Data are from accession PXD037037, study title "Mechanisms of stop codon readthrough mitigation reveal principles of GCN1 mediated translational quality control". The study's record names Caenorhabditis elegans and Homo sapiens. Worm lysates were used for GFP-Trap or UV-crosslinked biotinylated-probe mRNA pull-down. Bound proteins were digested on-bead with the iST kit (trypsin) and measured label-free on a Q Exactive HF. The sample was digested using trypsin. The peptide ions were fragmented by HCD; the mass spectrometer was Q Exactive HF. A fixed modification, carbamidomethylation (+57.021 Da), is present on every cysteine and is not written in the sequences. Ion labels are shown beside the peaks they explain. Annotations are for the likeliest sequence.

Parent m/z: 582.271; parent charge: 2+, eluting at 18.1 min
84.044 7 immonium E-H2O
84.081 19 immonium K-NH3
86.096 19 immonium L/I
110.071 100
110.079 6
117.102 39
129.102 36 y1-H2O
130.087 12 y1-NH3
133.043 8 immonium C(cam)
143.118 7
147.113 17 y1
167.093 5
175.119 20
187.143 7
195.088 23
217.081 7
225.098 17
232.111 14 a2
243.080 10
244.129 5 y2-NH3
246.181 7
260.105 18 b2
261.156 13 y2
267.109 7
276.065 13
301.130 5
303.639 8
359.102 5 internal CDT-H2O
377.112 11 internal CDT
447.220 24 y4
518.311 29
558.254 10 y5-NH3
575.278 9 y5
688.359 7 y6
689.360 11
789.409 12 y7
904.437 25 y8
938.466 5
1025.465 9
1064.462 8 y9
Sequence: VCDTLQGENK (secure)
PTMs: only the fixed ones
Explained intensity: 45%
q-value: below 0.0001